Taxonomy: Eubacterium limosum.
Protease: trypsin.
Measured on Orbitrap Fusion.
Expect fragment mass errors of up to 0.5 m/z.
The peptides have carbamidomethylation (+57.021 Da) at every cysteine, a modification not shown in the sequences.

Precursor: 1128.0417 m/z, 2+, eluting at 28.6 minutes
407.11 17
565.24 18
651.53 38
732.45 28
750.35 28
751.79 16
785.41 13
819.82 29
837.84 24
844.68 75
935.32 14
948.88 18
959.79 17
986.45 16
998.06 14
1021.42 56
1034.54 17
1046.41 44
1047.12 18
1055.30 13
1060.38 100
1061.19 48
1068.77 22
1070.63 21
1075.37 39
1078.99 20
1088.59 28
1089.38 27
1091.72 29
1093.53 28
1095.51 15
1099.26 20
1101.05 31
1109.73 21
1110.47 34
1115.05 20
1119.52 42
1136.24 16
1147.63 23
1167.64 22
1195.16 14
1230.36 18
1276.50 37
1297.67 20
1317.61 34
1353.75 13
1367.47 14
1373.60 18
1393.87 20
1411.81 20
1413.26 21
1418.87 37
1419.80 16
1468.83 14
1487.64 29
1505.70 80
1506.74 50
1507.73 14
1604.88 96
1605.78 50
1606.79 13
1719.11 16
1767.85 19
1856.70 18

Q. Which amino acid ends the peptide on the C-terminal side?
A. Arginine, symbol R.

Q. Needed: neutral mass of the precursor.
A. Neutral mass = 2 × (m/z − 1.00728) = 2254.069 Da.

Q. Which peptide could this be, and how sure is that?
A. TIADHIVSTNDEDGVAEAIER
Estimated confidence: high, 99%
Close rivals: none found

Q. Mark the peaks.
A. 651.53 (b6); 732.45 (b7-H2O); 750.35 (b7); 844.68 (y8); 959.79 (y9); 1021.42 (y19 2+); 1034.54 (b10-H2O); 1068.77 (y20-H2O 2+); 1070.63 (y10-H2O); 1088.59 (y10); 1119.52 (precursor-H2O 2+); 1167.64 (b11); 1317.61 (y12); 1411.81 (b13); 1418.87 (y13); 1419.80 (y13 isotope); 1468.83 (b14); 1505.70 (y14); 1506.74 (y14 isotope); 1604.88 (y15); 1605.78 (y15 isotope); 1767.85 (b17)

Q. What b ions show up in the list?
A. b6, b7, b11, b13, b14 and b17.